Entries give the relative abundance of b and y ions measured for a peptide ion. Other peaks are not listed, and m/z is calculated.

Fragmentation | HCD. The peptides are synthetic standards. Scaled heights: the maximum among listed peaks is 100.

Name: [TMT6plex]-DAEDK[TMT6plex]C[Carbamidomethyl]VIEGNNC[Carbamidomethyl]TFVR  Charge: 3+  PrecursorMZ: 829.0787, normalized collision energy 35
1468.67  11 y12,
1308.64  11 y11,
1209.57  37 y10,
1156.06  20 b16²⁺,
1096.48  40 y9,
1071.02  24 y16²⁺,
1032.99  4 b14²⁺,
982.47  4 b13²⁺,
970.98  6 y14²⁺,
967.44  59 y8,
913.47  54 y13²⁺,
910.42  6 y7,
902.45  19 b12²⁺,
845.43  27 b11²⁺,
788.41  25 b10²⁺,
759.90  52 b9²⁺,
695.38  64 b8²⁺,
682.33  11 y5,
660.30  100 b4,
638.83  78 b7²⁺,
589.30  80 b6²⁺,
545.28  30 b3,
522.30  13 y4,
509.28  24 b5²⁺,
421.26  15 y3,
416.23  16 b2,
345.20  71 b1,
274.19  11 y2,
175.12  87 y1

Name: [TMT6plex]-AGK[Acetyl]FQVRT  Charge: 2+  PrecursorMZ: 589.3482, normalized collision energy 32
902.53  8 b6,
877.49  12 y7,
820.47  2 y6,
803.46  16 b5,
675.40  12 b4,
529.82  100 b7²⁺,
528.33  29 b3,
503.29  4 y4,
451.77  7 b6²⁺,
402.23  18 b5²⁺,
375.24  4 y3,
338.21  12 b4²⁺,
301.21  23 b1,
276.17  6 y2,
120.07  2 y1

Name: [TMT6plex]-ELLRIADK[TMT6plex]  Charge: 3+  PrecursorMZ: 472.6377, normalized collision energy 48
675.42  10 y4,
585.38  27 b3,
562.34  31 y3,
529.35  4 y7²⁺,
520.82  10 b7²⁺,
491.30  21 y2,
472.81  4 y6²⁺,
472.30  89 b2,
463.31  4 b6²⁺,
427.79  2 b5²⁺,
416.27  4 y5²⁺,
376.28  65 y1,
371.24  15 b4²⁺,
359.21  100 b1,
338.22  2 y4²⁺

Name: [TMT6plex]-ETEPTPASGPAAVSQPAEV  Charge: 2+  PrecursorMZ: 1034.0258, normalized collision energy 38
1437.74  6 b13,
1338.67  7 b12,
1267.64  10 b11,
1099.55  33 b9,
1042.53  20 b8,
955.49  32 b7,
787.40  99 b5,
686.36  17 b4,
589.30  100 b3,
460.26  22 b2,
415.22  100 y4,
359.21  30 b1,
318.17  14 y3,
247.13  16 y2,
118.09  3 y1

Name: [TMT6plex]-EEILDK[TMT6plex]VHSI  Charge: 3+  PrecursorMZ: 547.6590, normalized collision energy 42
927.55  2 y6,
829.45  30 b5,
714.42  7 b4,
711.92  2 b8²⁺,
643.39  37 b7²⁺,
601.34  28 b3,
593.86  100 b6²⁺,
488.26  31 b2,
359.21  10 b1,
356.19  7 y3,
219.13  7 y2,
132.10  4 y1,
110.07  80 imm(H)

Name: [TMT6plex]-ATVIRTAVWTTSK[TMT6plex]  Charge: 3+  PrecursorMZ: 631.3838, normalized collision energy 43
1122.64  4 y8,
1021.59  6 y7,
950.55  7 y6,
942.59  7 b7,
851.48  38 y5,
796.47  6 y12²⁺,
745.95  6 y11²⁺,
715.42  6 b11²⁺,
696.41  7 y10²⁺,
665.40  68 y4,
664.90  3 b10²⁺,
614.41  51 b4,
564.36  61 y3,
521.33  12 b8²⁺,
501.32  85 b3,
471.80  17 b7²⁺,
463.31  69 y2,
436.28  8 b6²⁺,
402.26  44 b2,
385.76  19 b5²⁺,
376.28  100 y1,
301.21  38 b1

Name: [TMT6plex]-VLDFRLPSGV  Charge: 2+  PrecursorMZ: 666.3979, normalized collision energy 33
1003.56  9 y9,
890.47  3 y8,
775.45  59 y7,
704.42  2 b4,
628.38  1 y6,
607.86  5 b9²⁺,
579.35  4 b8²⁺,
557.35  100 b3,
535.83  2 b7²⁺,
487.31  10 b6²⁺,
472.28  5 y5,
442.32  8 b2,
430.76  22 b5²⁺,
359.19  26 y4,
329.24  23 b1,
262.14  2 y3,
175.11  2 y2